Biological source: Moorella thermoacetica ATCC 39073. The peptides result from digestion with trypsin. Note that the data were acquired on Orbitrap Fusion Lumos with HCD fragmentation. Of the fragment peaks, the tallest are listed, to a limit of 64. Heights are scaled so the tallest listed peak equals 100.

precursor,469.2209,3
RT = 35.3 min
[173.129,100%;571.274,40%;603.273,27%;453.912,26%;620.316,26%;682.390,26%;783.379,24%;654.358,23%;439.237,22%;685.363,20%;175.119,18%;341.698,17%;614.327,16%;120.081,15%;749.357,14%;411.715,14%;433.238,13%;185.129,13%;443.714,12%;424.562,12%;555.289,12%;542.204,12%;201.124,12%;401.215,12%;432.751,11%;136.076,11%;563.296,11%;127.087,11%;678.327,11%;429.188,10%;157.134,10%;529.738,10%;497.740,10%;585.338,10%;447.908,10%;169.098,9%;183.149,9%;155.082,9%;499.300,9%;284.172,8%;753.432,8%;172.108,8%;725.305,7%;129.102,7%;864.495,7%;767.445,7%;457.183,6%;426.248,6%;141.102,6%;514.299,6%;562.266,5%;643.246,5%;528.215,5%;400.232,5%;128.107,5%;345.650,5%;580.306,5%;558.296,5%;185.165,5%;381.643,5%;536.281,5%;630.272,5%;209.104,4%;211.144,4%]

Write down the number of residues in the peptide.
Residue count: 13.

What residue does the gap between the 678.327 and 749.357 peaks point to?
The residue mass of alanine (A) is 71.037, which matches the gap of 71.030.

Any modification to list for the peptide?
Yes, report oxidation on M10.

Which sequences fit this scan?
SIFGDHADVM[Oxidation]AAR
Probability: 99%
Lower-ranked matches: -

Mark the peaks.
173.129 a2, 571.274 y11-64^2+, 603.273 y11^2+, 685.363 y7-64, 175.119 y1, 614.327 y6-64, 120.081 immonium F, 749.357 y7, 411.715 y8-64^2+, 443.714 y8^2+, 201.124 b2, 563.296 y5, 678.327 y6, 529.738 y10^2+, 497.740 y10-64^2+, 499.300 y5-64, 457.183 internal FGDH, 400.232 y4-64

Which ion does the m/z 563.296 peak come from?
For m/z 563.296, the assignment is y5: the last 5 residues (VMAAR), charge 1+.

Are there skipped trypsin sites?
There are none.

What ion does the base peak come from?
The peak at m/z 173.129 is a2: the first 2 residues (SI), charge 1+, minus CO.